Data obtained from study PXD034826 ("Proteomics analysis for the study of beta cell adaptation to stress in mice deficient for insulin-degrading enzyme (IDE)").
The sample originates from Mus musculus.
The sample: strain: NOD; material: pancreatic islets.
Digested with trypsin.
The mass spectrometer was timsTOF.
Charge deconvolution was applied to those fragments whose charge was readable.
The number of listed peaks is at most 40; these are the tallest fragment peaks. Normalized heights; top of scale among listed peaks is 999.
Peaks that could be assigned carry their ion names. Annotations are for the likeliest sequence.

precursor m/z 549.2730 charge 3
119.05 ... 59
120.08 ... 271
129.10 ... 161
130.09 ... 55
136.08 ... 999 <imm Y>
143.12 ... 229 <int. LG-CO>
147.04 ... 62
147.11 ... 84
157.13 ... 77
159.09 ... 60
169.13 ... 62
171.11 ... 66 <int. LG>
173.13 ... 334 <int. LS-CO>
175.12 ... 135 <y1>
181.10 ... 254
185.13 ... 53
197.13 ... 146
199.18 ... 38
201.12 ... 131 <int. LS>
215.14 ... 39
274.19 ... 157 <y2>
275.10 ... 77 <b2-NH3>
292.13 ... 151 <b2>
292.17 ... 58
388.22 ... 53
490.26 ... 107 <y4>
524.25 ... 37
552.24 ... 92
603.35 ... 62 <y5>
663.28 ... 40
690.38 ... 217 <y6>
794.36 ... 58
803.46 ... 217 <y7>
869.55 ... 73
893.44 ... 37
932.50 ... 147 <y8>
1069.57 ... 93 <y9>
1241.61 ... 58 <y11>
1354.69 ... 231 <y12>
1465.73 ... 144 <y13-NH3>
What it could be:
  YQLGDHELSLSEVR - fairly high, 90%
Modified residues: none
Formula: C71H112N20O25
Monoisotopic mass: 1644.8107 Da
Cleavages seen: 10 of 13
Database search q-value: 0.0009
Protein match: DnaJ homolog subfamily C member 3 (Dnajc3, Q91YW3)
Species: Mus musculus
Observed mass: 1644.797 Da